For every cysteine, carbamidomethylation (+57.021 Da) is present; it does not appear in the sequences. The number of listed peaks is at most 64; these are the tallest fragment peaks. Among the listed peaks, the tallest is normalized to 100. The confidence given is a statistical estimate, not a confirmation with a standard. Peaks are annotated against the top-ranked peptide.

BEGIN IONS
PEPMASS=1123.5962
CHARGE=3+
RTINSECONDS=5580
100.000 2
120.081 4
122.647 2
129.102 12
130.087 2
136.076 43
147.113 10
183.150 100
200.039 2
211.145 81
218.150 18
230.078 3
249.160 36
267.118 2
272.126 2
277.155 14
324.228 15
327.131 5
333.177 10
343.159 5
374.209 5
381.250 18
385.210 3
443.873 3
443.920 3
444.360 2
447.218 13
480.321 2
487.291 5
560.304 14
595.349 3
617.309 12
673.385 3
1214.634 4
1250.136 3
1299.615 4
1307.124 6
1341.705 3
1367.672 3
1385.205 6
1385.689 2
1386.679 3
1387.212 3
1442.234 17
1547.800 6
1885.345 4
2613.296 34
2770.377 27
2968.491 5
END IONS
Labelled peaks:
147.113  y1 +K
218.150  y2 +A
333.177  y3 +D
447.218  y4 +N
560.304  y5 +L
673.385  y6 +I
1341.705  y12
2613.296  y24
1385.205  y26^2 +GV
277.155  b2 +YI
374.209  b3 +P
487.291  b4 +I
129.102  y1-18
130.087  y1-17
249.160  a2
272.126  internal-GVD
324.228  internal-IPI
343.159  internal-LND
381.250  internal-PIIG
385.210  internal-IGVD
480.321  internal-PIIGV
595.349  internal-PIIGVD
136.076  Imm-Y
Best candidate: YIPIIGVDATTEAVEAIRDGYLYATILNDAK
How sure: 90%
Next best: none in contention
PTMs: none | Error: +3.5 ppm | Matched intensity: 47% | Bond coverage: 12 of 30 | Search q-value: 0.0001 | Source protein: D-galactose/methyl-galactoside binding periplasmic protein MglB (mglB, A0A0B7GP39) | Precursor neutral mass: 3367.767 Da

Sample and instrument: Sample conditions: material: cell pellet. Proteins were cut into peptides with trypsin. Which instrument? Q Exactive.